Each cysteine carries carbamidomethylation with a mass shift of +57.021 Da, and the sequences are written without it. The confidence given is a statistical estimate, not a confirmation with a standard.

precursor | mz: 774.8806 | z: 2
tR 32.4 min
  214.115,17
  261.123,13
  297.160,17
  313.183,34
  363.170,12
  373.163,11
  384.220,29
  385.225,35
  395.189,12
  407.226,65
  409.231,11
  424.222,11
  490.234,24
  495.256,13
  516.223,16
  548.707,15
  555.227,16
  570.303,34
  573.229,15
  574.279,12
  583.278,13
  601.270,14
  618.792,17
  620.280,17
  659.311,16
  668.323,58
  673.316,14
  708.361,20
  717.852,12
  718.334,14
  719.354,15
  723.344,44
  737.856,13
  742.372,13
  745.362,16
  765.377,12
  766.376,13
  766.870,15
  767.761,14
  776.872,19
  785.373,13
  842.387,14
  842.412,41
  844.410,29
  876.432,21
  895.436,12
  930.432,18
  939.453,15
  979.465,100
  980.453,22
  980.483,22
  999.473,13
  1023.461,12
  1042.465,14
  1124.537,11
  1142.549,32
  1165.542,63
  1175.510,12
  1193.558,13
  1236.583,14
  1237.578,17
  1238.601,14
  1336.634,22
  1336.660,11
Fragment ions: 214.115: b2; 261.123: int. PY; 313.183: b3; 384.220: b4; 407.226: y3; 490.234: y8++; 570.303: b5; 574.279: y9-H2O++; 583.278: y9++; 618.792: y10++; 659.311: y11-H2O++; 668.323: y11++; 717.852: y12++; 766.376: parent-NH3++; 785.373: y6; 842.412: y7; 979.465: y8; 1023.461: b9-H2O; 1124.537: b10-H2O; 1142.549: b10; 1165.542: y9; 1236.583: y10; 1237.578: y10 isotope
Rank 1: NVVAWHGNYTPYK - 99%
Chemical formula: C73H101N19O19 | Explained intensity: 49% | Bond coverage: 8 of 12 | Taxon: Homo sapiens | Peptide ends: one end was not made by the enzyme | Order not fixed by the main ion series: N8-T10, P11-K13

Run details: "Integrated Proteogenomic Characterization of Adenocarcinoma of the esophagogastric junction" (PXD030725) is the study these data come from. Organism(s): Homo sapiens. Recorded for this sample: material: esophagogastric junction tissue. Digestion: trypsin. Measured on autoflex.